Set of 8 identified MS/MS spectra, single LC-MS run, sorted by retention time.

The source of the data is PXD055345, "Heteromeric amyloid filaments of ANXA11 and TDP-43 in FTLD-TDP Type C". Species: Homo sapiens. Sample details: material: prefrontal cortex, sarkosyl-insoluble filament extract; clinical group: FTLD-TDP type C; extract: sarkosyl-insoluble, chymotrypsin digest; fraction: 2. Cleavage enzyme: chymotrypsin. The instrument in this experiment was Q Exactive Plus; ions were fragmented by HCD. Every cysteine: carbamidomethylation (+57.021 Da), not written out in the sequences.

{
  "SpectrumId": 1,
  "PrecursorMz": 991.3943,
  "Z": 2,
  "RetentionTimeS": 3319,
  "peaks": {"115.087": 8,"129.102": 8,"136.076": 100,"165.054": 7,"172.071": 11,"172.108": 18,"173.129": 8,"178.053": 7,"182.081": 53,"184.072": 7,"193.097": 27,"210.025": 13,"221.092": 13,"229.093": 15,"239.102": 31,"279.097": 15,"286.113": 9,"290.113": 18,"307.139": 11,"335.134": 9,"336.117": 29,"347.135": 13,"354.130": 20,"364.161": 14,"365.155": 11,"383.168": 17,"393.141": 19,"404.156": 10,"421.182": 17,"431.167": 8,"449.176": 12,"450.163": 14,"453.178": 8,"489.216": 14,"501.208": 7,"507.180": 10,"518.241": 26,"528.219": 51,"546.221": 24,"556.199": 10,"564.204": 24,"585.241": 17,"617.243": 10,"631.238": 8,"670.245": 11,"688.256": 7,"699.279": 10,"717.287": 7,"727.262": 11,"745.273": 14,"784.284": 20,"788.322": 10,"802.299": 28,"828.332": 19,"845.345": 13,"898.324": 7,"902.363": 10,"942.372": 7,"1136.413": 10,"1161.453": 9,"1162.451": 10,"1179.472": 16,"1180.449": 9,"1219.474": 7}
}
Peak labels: 182.08 is y1 | 239.10 is y2 | 354.13 is y3 | 631.24 is y6 | 688.26 is y7 | 745.27 is y8 | 802.30 is y9 | 1136.41 is y13 | 172.07 is b3 | 229.09 is b4 | 383.17 is b6 | 546.22 is b7 | 717.29 is b9 | 845.35 is b10 | 902.36 is b11 | 1179.47 is b14 | 221.09 is y2-H2O | 336.12 is y3-H2O | 556.20 is y5-H2O | 670.25 is y7-H2O | 727.26 is y8-H2O | 784.28 is y9-H2O | 365.16 is b6-H2O | 528.22 is b7-H2O | 585.24 is b8-H2O | 699.28 is b9-H2O | 828.33 is b10-NH3 | 942.37 is b12-NH3 | 1161.45 is b14-H2O | 1162.45 is b14-NH3 | 1219.47 is b15-NH3 | 279.10 is int YD | 335.13 is int YGN | 393.14 is int GGYD | 136.08 is Imm-Y
Call: GGGGPGYGNQGGGYGGGGGYDGY isolated at M+1 (secure, 98%)
Modified residues: none
Formula: C84H109N25O32
Bonds covered: 14 of 22
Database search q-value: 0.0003
Protein: Heterogeneous nuclear ribonucleoprotein A3 (HNRNPA3, P51991)

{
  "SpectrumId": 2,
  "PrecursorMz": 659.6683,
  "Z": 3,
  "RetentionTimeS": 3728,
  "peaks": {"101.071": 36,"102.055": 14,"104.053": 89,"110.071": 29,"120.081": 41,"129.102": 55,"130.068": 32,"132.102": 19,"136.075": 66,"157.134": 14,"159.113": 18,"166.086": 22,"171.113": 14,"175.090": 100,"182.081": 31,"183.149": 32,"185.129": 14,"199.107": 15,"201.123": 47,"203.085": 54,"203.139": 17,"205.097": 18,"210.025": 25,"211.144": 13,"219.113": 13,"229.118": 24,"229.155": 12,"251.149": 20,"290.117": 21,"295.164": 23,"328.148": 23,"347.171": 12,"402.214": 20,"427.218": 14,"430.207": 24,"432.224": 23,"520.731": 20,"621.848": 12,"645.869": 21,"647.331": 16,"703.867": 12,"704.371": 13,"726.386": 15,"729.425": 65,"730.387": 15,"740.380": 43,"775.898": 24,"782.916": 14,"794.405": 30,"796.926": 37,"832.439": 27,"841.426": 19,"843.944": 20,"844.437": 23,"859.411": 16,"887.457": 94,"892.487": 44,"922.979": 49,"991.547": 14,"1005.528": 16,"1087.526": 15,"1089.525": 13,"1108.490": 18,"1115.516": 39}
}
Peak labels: 182.08 is y1 | 295.16 is y2 | 432.22 is y3 | 621.85 is y10^2 | 794.41 is y13^2 | 843.94 is y14^2 | 887.46 is y15^2 | 922.98 is y16^2 | 203.09 is b2 | 290.12 is b3 | 841.43 is b15^2 | 175.09 is a2 | 430.21 is int TDRG | 101.07 is Imm-Q | 102.06 is Imm-E | 104.05 is Imm-M | 110.07 is Imm-H | 136.08 is Imm-Y
Call: MASVETDRGVKEQLHLY isolated at M+1 (secure, 99%)
Modified residues: none
Formula: C85H138N24O28S
Bonds covered: 8 of 16
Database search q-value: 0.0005
Protein: NF-kappa-B inhibitor-interacting Ras-like protein 1 (NKIRAS1, Q9NYS0)

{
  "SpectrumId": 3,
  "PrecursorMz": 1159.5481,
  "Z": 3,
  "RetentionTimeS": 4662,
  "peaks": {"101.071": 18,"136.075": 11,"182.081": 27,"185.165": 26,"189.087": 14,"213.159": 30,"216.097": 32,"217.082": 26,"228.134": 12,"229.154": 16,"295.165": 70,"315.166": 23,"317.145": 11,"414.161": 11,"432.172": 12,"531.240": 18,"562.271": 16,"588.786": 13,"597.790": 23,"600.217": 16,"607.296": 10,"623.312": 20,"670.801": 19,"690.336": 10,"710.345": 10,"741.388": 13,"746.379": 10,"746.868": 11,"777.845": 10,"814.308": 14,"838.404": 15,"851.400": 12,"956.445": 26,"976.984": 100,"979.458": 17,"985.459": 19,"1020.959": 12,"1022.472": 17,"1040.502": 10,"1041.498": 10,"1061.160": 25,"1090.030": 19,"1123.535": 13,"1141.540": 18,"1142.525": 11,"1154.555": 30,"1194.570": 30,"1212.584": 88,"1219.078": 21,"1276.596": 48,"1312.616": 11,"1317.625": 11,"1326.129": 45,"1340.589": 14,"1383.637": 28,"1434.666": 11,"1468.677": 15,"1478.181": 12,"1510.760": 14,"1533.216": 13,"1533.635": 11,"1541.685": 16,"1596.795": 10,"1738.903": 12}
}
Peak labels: 182.08 is y1 | 295.17 is y2 | 623.31 is b6 | 710.35 is b7 | 838.40 is b9 | 1040.50 is b11 | 1141.54 is b12 | 1212.58 is b13 | 1596.80 is b17 | 976.98 is b21^2 | 1090.03 is b23^2 | 1154.56 is b24^2 | 1219.08 is b25^2 | 1276.60 is b26^2 | 1326.13 is b27^2 | 1383.64 is b28^2 | 1123.54 is b12-H2O | 562.27 is b12-H2O^2 | 1194.57 is b13-H2O | 597.79 is b13-H2O^2 | 746.38 is b16-H2O^2 | 1317.63 is b27-NH3^2 | 1468.68 is b30-H2O^2 | 185.17 is int VL-CO | 189.09 is int TS | 213.16 is int VL | 216.10 is int SQ | 217.08 is int DT | 228.13 is int QV | 315.17 is int SQV | 317.15 is int TSQ | 432.17 is int DTSQ | 600.22 is int PEEED | 101.07 is Imm-Q | 136.08 is Imm-Y | 1041.50 is b11 isotope
Call: LDSGIHSGATTTAPSLSGKGNPEEEDVDTSQVLY isolated at M+1 (secure, 98%)
Modified residues: none
Formula: C146H231N39O59
Bonds covered: 16 of 33
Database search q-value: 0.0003
Protein: Catenin beta-1 (CTNNB1, P35222)

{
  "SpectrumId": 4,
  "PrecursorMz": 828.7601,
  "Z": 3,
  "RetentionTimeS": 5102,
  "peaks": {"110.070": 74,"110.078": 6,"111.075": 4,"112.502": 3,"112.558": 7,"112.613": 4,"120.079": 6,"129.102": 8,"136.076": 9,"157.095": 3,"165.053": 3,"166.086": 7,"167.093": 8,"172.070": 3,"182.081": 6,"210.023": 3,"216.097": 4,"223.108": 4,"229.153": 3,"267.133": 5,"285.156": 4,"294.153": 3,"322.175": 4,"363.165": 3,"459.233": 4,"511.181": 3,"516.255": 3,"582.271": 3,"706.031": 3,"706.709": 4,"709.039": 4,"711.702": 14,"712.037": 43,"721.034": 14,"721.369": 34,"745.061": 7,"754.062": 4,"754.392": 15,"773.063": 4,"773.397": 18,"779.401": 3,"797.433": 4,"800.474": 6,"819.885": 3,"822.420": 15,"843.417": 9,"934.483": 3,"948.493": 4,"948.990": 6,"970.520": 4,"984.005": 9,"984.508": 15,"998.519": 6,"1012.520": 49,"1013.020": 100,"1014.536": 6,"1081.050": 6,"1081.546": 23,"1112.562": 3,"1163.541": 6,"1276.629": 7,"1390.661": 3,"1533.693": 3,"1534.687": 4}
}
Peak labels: 166.09 is y1 | 223.11 is y2 | 322.18 is y3 | 459.23 is y4 | 516.26 is y5 | 294.15 is y6^2 | 797.43 is y8 | 1112.56 is b11 | 843.42 is b16^2 | 948.49 is b18^2 | 984.01 is b19^2 | 1012.52 is b20^2 | 1081.05 is b21^2 | 822.42 is precursor-NH3^3 | 285.16 is int QVG | 110.07 is Imm-H | 120.08 is Imm-F | 111.08 is Imm-H isotope | 948.99 is b18^2 isotope | 984.51 is b19^2 isotope | 1013.02 is b20^2 isotope | 1081.55 is b21^2 isotope
Call: AATDIARQVGEGCRTVPLAGHVGF isolated at M+2 (probable, 90%)
Modified residues: only the fixed ones
Formula: C106H172N34O33S
Bonds covered: 8 of 23
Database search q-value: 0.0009
Protein: Septin-6 (SEPTIN6, Q14141)

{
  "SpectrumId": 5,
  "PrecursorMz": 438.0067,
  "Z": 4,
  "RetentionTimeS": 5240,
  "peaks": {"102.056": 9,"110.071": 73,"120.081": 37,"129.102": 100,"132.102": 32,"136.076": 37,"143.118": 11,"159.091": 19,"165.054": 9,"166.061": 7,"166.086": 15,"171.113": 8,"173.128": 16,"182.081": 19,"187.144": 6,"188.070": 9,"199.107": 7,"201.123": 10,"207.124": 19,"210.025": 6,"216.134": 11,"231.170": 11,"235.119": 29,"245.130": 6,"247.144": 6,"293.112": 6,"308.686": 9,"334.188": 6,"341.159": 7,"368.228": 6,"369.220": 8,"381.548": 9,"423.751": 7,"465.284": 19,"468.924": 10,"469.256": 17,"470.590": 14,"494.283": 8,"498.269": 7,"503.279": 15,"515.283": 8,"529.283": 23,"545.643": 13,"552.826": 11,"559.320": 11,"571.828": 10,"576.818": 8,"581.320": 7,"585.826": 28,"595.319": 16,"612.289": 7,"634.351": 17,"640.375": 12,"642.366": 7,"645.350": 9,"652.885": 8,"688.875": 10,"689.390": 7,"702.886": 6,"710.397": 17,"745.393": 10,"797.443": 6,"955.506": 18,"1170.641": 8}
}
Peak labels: 132.10 is y1 | 231.17 is y2 | 368.23 is y3 | 465.28 is y4 | 552.83 is y10^2 | 652.89 is y12^2 | 710.40 is y13^2 | 545.64 is y15^3 | 201.12 is b2 | 529.28 is b10^2 | 1170.64 is b11 | 585.83 is b11^2 | 642.37 is b12^2 | 576.82 is b11-H2O^2 | 173.13 is a2 | 334.19 is int PHV | 110.07 is Imm-H
Call: ISKDSLADRALLPHVL isolated at M+1 (secure, 99%)
Modified residues: none
Formula: C78H134N22O23
Bonds covered: 11 of 15
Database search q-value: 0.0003
Protein: Heterogeneous nuclear ribonucleoprotein U-like protein 2 (HNRNPUL2, Q1KMD3)

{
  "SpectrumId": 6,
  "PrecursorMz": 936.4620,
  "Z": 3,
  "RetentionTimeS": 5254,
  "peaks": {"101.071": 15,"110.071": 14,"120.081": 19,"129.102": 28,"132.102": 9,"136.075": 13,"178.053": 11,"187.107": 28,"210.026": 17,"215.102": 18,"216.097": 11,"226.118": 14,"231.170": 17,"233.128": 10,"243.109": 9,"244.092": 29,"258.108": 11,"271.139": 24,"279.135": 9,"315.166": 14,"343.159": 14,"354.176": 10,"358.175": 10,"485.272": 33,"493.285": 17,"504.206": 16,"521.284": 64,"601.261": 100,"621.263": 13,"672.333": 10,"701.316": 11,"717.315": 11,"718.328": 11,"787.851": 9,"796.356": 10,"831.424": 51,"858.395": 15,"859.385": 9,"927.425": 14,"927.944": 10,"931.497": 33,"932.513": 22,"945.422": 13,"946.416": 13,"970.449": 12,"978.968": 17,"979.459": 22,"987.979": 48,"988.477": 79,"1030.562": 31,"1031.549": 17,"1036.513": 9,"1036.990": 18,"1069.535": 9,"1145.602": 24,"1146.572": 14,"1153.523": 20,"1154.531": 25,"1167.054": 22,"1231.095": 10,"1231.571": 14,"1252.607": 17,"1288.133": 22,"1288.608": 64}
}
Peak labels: 132.10 is y1 | 231.17 is y2 | 831.42 is y8 | 271.14 is b3 | 521.28 is b5 | 931.50 is b9 | 1030.56 is b10 | 1145.60 is b11 | 987.98 is b19^2 | 1036.51 is b20^2 | 358.18 is b7-H2O^2 | 978.97 is b19-H2O^2 | 979.46 is b19-NH3^2 | 493.29 is a5 | 243.11 is int GGQ | 244.09 is int GAD | 343.16 is int GADV | 504.21 is int PYGAD | 601.26 is int PPYGAD | 101.07 is Imm-Q | 110.07 is Imm-H | 136.08 is Imm-Y | 988.48 is b19^2 isotope
Call: GNVIHPDVVVN[Deamidated]GGQDQSKEPPYGADVL isolated at M+2 (probable, 90%)
Modified residues: deamidation on N11
Formula: C122H189N33O43
Bonds covered: 9 of 26
Protein: Isoleucine--tRNA ligase, mitochondrial (IARS2, Q9NSE4)

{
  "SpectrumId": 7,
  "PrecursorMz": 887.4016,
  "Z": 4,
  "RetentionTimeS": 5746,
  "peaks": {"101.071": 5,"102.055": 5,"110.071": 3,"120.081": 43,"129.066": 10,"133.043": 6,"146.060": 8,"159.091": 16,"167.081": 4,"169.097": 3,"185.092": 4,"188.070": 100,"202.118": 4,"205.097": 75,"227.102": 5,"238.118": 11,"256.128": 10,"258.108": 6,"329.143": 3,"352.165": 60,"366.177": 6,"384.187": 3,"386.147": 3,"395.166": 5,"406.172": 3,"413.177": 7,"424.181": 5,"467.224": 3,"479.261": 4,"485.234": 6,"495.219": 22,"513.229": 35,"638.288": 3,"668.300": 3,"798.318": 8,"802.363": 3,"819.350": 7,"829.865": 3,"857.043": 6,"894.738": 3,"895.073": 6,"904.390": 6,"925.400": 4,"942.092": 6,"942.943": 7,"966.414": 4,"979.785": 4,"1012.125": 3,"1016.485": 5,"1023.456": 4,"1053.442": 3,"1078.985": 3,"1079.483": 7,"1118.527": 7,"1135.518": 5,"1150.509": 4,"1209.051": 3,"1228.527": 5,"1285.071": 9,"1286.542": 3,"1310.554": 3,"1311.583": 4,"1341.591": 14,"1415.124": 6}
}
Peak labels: 205.10 is y1 | 352.17 is y2 | 1118.53 is y20^2 | 129.07 is b2 | 258.11 is b3 | 513.23 is b6 | 925.40 is b12 | 1079.48 is b14 | 1150.51 is b15 | 424.18 is b5-H2O | 495.22 is b6-H2O | 101.07 is a2 | 485.23 is a6 | 167.08 is int PS-H2O | 169.10 is int AP | 185.09 is int PS | 227.10 is int EP | 238.12 is int PSA-H2O | 256.13 is int PSA | 366.18 is int HDL | 386.15 is int PGAC | 413.18 is int PGGGGS | 467.22 is int PSAPGG | 479.26 is int HDLI | 102.06 is Imm-E | 110.07 is Imm-H | 120.08 is Imm-F | 133.04 is Imm-C(cam) | 159.09 is Imm-W
Call: GAEPSAPGGGGSPGACPALGTKSCSSSCAVHDLIFW isolated at M+1 (probable, 90%)
Modified residues: only the fixed ones
Formula: C150H229N43O51S3
Bonds covered: 9 of 35
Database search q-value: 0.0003

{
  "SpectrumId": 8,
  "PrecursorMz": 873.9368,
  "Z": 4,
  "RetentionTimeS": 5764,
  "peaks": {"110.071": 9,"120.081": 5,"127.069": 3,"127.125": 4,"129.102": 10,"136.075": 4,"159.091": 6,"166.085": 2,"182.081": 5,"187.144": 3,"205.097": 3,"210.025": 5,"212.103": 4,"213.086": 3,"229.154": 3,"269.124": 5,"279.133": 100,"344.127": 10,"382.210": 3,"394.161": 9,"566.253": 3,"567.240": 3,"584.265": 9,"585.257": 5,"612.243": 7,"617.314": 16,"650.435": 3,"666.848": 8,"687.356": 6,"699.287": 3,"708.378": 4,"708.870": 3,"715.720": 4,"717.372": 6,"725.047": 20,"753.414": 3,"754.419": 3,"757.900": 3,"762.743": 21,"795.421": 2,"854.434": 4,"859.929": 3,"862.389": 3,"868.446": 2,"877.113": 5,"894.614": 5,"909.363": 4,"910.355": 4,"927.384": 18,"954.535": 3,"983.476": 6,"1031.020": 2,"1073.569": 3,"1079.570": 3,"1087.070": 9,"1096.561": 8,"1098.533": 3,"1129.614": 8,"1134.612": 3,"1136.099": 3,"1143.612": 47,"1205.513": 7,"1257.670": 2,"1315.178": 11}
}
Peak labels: 182.08 is y1 | 279.13 is y2 | 394.16 is y3 | 862.39 is y8 | 1205.51 is y11 | 854.43 is b8 | 983.48 is b9 | 1096.56 is b10 | 617.31 is b11^2 | 666.85 is b12^2 | 717.37 is b13^2 | 795.42 is b15^2 | 859.93 is b16^2 | 687.36 is b19^3 | 1087.07 is b20^2 | 725.05 is b20^3 | 1143.61 is b21^2 | 762.74 is b21^3 | 1315.18 is b24^2 | 877.11 is b24^3 | 382.21 is b3-NH3 | 757.90 is b14-H2O^2 | 1134.61 is b21-H2O^2 | 212.10 is int PN | 213.09 is int DP | 269.12 is int PNG | 344.13 is int PMD | 584.27 is int PNGLSD | 612.24 is int PMDPNG | 110.07 is Imm-H | 136.08 is Imm-Y
Call: EIRAPTADEIHVTVGEARNLIPMDPNGLSDPY isolated at M+2 (secure, 98%)
Modified residues: none
Formula: C151H240N42O51S
Bonds covered: 15 of 31
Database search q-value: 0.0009
Protein: Protein kinase C gamma type (PRKCG, P05129)